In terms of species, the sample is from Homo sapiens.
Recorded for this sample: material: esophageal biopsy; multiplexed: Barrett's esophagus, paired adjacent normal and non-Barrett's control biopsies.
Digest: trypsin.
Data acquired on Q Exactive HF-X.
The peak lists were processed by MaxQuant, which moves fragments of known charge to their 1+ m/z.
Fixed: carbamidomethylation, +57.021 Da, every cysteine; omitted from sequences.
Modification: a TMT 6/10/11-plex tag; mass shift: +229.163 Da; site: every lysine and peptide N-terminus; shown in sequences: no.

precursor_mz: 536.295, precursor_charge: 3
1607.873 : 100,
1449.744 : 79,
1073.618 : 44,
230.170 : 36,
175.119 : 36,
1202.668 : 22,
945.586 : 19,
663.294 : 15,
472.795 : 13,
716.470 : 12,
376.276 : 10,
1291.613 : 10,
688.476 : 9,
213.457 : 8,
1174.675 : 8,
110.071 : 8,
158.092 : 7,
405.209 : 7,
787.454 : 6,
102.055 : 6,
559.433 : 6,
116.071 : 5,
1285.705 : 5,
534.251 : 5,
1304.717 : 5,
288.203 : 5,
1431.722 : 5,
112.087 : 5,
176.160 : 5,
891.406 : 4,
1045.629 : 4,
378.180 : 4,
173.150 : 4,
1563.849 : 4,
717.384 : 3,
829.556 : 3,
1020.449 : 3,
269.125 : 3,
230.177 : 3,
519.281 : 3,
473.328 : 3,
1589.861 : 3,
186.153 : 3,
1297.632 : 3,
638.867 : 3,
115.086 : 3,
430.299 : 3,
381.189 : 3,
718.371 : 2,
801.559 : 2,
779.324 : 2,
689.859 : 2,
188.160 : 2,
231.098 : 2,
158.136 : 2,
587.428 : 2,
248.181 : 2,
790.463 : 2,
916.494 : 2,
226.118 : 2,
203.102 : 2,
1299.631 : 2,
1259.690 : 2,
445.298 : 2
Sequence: KELDEETER 0.99
Modified residues: only the fixed ones | Molecular formula: C62[13C]8H117N15[15N]2O25 | Matched intensity: 43% | Taxon: Homo sapiens | Residues whose order the peaks leave open: T7-E8
Peaks accounted for:
102.055: immonium E
112.087: immonium R-NH3
158.092: y1-NH3
175.119: y1
230.170: whole tag
405.209: y3
472.795: b4++
534.251: y4
559.433: a1
587.428: b1
663.294: y5
688.476: a2
716.470: b2
801.559: a3
829.556: b3
891.406: y7
1020.449: y8
1045.629: a5
1073.618: b5
1174.675: a6
1202.668: b6
1285.705: b7-H2O